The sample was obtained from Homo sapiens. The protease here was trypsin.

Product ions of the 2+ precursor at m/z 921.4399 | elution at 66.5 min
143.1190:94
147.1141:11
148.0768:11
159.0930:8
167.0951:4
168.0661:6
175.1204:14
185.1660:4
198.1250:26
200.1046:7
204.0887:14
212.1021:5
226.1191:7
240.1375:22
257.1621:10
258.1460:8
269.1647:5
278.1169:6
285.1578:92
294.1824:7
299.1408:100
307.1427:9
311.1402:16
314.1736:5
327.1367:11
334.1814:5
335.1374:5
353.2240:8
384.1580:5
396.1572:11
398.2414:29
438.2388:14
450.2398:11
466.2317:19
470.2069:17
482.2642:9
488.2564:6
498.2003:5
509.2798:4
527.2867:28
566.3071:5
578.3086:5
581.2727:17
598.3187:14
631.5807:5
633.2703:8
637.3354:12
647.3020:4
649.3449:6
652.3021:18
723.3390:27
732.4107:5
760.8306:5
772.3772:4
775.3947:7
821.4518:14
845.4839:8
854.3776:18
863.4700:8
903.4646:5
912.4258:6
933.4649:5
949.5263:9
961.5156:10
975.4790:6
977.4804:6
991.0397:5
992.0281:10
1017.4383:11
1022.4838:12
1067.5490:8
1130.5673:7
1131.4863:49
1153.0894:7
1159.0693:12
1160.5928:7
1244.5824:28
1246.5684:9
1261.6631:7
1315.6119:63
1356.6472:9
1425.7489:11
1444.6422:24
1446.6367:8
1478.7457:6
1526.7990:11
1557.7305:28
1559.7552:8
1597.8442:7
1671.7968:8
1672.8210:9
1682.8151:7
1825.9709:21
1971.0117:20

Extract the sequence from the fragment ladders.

The uncharged mass of the precursor at m/z 921.4399 (2+) is 1840.865 Da.

y ions in order from the C-terminus, measured from water plus a proton (19.018):
y1 147.1141: +128.0963 = K
y2 294.1824: +147.0683 = F
y4 466.2317: +172.0493 = a gap consistent with D + G
y 652.3021: +186.0704 = a gap consistent with W, or A + D, or E + G
y 723.3390: +71.0369 = A
y 854.3776: +131.0386 = M
y 1017.4383: +163.0607 = Y
y 1131.4863: +114.0480 = N
y 1244.5824: +113.0961 = L/I
y 1315.6119: +71.0295 = A
y 1444.6422: +129.0303 = E
y 1557.7305: +113.0883 = L/I
Interval from the last y ion to the full peptide (MH+): 284.14 = a gap consistent with F + H, or Q + R

The b series is read from the N-terminus and starts from a proton (1.007):
b2 285.1578: +284.1505 = a gap consistent with Q + R
b3 398.2414: +113.0836 = L/I
b4 527.2867: +129.0453 = E
b5 598.3187: +71.0320 = A

Together the steps give [284.1505 Da]LEALNYMA[186.0704 Da][172.0493 Da]FK, with each open stretch written as its mass. Leu and Ile weigh the same, so both are written L.

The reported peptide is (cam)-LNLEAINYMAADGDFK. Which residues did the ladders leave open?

284.1505 Da is (cam)-LN, whose residues add up to 284.148.
186.0704 Da is AD, whose residues add up to 186.064.
172.0493 Da is GD, whose residues add up to 172.048.
Its calculated mass is 1840.867 Da, and the precursor gives 1840.865.

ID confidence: 0.85
Fragment assignments:
- a1, 143.1190
- b2, 285.1578
- y12, 1315.6119
- y10, 1131.4863
- b3, 398.2414
- y11, 1244.5824
- y14, 1557.7305
- b4, 527.2867
- y7, 723.3390
- y13, 1444.6422
- y4, 466.2317
- y8, 854.3776
- y6, 652.3021
- b5, 598.3187
- y9, 1017.4383
- y1, 147.1141
- a2, 257.1621
- y15, 1671.7968
- y2, 294.1824
- int NY, 278.1169
- precursor-H2O++, 912.4258
- int LEA, 314.1736
- b4-H2O, 509.2798